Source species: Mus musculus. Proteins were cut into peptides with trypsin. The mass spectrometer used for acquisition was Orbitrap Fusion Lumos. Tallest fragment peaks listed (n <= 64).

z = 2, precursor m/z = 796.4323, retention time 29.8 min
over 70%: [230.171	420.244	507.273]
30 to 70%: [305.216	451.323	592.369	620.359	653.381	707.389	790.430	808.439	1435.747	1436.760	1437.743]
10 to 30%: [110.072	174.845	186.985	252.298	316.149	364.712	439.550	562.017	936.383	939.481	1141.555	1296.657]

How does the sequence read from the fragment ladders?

Precursor: m/z 796.4323; charge: 2+; neutral mass: 1590.850 Da.

b-ion series, N-terminus onward, starting at 1.007 (a proton):
b1 420.244: +419.237 = D with the terminal +304.21
b2 507.273: +87.029 = S
b3 620.359: +113.086 = L/I
b4 707.389: +87.030 = S
b5 808.439: +101.050 = T
b6 939.481: +131.042 = M
b8 1141.555: +202.074 = tentatively A + M, or D + S, order unknown
Last b -> MH+ - H2O (whole peptide): 432.29 = K(+304.21)

Result: [TMTpro]-DSLSTM(202.074 Da)K[TMTpro], incomplete where a mass is shown. I and L are not distinguished.

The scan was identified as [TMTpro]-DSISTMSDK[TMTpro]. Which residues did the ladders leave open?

202.074 = SD (calculated 202.059)
Calculated mass 1590.842 Da; observed 1590.850 Da.

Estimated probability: 99%
Explained peaks: 305.216 cleaved tag, 420.244 b1, 451.323 y1, 507.273 b2, 592.369 a3, 620.359 b3, 653.381 y3, 707.389 b4, 790.430 b5-H2O, 808.439 b5, 939.481 b6, 1141.555 b8